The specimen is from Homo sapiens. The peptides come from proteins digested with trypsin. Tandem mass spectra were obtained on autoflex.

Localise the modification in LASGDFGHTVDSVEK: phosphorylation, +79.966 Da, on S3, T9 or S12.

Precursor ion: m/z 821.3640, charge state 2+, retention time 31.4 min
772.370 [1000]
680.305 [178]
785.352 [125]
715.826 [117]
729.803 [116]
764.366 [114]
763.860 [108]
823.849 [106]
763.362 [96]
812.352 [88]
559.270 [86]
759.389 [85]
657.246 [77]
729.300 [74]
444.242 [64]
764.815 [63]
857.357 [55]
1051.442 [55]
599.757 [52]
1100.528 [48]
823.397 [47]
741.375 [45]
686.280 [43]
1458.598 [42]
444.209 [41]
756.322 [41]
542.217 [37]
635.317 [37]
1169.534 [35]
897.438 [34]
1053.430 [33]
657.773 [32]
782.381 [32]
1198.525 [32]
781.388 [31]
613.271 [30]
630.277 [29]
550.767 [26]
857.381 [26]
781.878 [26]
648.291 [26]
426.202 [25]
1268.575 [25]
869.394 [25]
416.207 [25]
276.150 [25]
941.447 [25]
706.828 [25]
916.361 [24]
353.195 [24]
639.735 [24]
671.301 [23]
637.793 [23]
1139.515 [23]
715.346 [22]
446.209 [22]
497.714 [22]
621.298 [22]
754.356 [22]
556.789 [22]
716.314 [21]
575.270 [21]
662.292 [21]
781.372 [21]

It sits on S12: LASGDFGHTVDS[+79.9663]VEK. A fit to y4 at 542.217, y5 at 657.246 and y6 at 756.322 is obtained with S12 and not with T9. Compatible with y5 at 657.246, b8 at 785.352 and y7 at 857.357: S12. Not compatible: S3.

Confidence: secure, 99%
Matched peaks:
276.150,y2
542.217,y4
657.246,y5
756.322,y6
857.357,y7
497.714,y8²⁺
1051.442,y9
1198.525,y10
599.757,y10²⁺
729.300,y13²⁺
764.815,y14²⁺
444.209,b5
648.291,b7
785.352,b8
444.242,y4-H3PO4
559.270,y5-H3PO4
759.389,y7-H3PO4
1100.528,y10-H3PO4
550.767,y10-H3PO4²⁺
680.305,y13-H3PO4²⁺
715.826,y14-H3PO4²⁺
426.202,b5-H2O
630.277,b7-H2O
1169.534,b12-H3PO4
1268.575,b13-H3PO4
772.370,precursor-H3PO4²⁺
812.352,precursor-H2O²⁺
729.803,y13²⁺ 13C